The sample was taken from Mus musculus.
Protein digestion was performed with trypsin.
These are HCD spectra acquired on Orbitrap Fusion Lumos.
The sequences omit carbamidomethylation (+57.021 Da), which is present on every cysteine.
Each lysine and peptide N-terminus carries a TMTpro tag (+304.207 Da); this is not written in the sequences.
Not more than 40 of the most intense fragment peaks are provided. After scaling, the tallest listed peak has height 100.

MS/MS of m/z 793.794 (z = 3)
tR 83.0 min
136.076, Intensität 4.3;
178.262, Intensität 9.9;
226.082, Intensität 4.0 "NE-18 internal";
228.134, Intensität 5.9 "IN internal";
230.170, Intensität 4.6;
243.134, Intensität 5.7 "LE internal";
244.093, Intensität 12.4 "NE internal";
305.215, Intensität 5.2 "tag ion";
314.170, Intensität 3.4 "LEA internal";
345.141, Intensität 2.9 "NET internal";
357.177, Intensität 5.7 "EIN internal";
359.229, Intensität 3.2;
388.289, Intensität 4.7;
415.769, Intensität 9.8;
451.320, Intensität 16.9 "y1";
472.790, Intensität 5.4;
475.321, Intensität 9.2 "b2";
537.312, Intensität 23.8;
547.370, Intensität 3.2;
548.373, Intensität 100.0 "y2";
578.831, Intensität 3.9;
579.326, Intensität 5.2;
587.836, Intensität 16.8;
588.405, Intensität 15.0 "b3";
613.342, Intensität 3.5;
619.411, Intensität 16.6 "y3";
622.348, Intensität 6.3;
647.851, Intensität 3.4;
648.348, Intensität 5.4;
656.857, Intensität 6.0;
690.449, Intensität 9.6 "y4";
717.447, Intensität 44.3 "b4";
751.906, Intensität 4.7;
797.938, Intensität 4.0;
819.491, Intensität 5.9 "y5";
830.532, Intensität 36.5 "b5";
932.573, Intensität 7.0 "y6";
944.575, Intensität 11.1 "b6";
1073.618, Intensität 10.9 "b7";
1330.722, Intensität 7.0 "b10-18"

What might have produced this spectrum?
GILEINETSSVLEAAPK, 0.99

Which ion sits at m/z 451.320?
At m/z 451.320 the ion is y1, which denotes the last residue (K), charge 1+.

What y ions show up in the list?
y1, y2, y3, y4, y5 and y6.

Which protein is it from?
Interferon-activable protein 205-A (Ifi205a, Q8CGE8), residues 272 to 288; number of other genes with the same peptide: 2.